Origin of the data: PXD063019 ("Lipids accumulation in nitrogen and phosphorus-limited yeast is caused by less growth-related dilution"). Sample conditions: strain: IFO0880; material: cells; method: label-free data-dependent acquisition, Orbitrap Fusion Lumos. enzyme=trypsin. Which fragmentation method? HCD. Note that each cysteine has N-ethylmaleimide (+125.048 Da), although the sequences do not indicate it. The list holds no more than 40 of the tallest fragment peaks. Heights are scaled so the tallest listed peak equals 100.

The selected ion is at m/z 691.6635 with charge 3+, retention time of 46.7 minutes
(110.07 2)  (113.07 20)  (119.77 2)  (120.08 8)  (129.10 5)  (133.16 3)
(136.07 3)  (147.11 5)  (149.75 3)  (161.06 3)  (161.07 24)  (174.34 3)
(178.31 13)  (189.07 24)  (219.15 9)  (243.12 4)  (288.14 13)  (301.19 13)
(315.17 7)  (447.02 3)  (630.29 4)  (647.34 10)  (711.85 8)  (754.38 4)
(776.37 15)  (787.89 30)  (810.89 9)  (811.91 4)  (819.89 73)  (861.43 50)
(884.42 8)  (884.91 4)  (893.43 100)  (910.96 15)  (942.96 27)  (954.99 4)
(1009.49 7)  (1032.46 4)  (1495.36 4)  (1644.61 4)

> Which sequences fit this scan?
GMVFSEEQRPGTPM(ox)YTVK
Match probability: 0.99

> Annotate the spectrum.
120.08  imm F
129.10  y1-H2O
136.07  imm Y
147.11  y1
161.07  a2
189.07  b2
288.14  b3
647.34  y11++
711.85  y12++
754.38  y6
776.37  y13++
787.89  y14-CH4SO++
810.89  y14-H2O++
819.89  y14++
861.43  y15-CH4SO++
884.42  y15-H2O++
884.91  y15-NH3++
893.43  y15++
910.96  y16-CH4SO++
942.96  y16++
1009.49  y9

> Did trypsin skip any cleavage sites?
Zero missed sites.

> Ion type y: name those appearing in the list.
y1, y6, y9, y11, y12, y13, y14, y15 and y16.

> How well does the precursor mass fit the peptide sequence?
That is an error of -1.0 ppm, since the calculated m/z is 691.6642.